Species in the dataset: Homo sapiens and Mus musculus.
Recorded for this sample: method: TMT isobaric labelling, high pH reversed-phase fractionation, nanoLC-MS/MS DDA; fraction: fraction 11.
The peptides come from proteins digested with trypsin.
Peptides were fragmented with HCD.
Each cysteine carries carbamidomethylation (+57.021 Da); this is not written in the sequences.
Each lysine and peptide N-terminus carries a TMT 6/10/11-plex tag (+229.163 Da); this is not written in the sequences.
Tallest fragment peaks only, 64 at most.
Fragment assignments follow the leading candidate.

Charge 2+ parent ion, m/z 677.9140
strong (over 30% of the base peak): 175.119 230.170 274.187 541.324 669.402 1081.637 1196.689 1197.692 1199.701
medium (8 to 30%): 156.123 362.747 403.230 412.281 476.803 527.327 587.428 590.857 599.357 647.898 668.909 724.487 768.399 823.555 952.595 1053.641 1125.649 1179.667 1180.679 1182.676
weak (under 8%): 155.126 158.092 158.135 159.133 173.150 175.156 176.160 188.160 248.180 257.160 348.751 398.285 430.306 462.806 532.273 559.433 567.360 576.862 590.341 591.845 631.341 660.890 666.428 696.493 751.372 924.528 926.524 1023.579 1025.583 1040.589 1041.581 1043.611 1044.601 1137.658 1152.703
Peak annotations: 175.119 = y1 +R; 274.187 = y2 +V; 403.230 = y3 +E; 532.273 = y4 +E; 631.341 = y5 +V; 768.399 = y6 +H; 587.428 = b1 +K; 724.487 = b2 +H; 823.555 = b3 +V; 952.595 = b4 +E; 476.803 = b4++; 1081.637 = b5 +E; 541.324 = b5++; 590.857 = b6++ +V; 158.092 = y1-NH3; 257.160 = y2-NH3; 751.372 = y6-NH3; 559.433 = a1; 696.493 = a2; 1053.641 = a5; 668.909 = prec-H2O++; 669.402 = prec-NH3++; 230.170 = tag ion
Shortlist:
- KHVEEVR - 0.99
Modifications: only the fixed ones
Molecular formula: C54[13C]8H105N15[15N]2O16
Precursor error: +0.0 ppm
Intensity explained: 53%
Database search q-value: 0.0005
Protein match: Stathmin (Stmn1, P54227)
Protein's organism: Mus musculus
Cleavage: one end was not made by the enzyme